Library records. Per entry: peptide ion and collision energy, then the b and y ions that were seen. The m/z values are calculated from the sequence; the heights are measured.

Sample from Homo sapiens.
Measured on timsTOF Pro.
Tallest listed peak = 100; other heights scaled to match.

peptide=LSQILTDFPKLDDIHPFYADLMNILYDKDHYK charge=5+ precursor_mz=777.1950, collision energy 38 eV
310.176	100 "y2"
329.182	37 "b3"
447.235	81 "y3"
484.727	89 "y7++"
541.269	85 "y8++"
562.262	42 "y4"
597.811	92 "y9++"
690.357	56 "y5"
720.353	33 "y11++"
771.425	51 "b7"
805.384	44 "y6"
968.447	53 "y7"
1024.993	38 "y16++"
1073.519	49 "y17++"
1081.531	49 "y8"
1143.641	63 "b10"
1198.591	29 "y19++"
1308.658	13 "y10"
1439.699	27 "y11"
1486.779	28 "b13"

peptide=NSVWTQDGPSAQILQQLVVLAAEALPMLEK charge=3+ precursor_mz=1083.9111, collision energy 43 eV
389.239	74 "y3"
487.230	77 "b4"
520.280	66 "y4"
588.278	48 "b5"
617.333	98 "y5"
716.336	98 "b6"
730.417	74 "y6"
801.454	77 "y7"
812.971	98 "y15++"
831.363	20 "b7"
888.385	72 "b8"
930.496	73 "y8"
1001.534	100 "y9"
1072.469	56 "b10"
1072.571	55 "y10"
1143.506	57 "b11"
1185.655	26 "y11"
1267.699	94 "y24++"
1284.723	44 "y12"
1383.792	56 "y13"
1384.649	69 "b13"
1475.291	77 "y27++"

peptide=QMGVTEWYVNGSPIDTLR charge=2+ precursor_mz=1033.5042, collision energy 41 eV
389.251	22 "y3"
617.362	76 "y5"
714.414	52 "y6"
801.446	72 "y7"
832.366	100 "b7"
858.468	15 "y8"
995.429	73 "b8"
1071.579	85 "y10"
1094.498	29 "b9"
1234.643	27 "y11"
1352.594	84 "b12"
1562.731	38 "b14"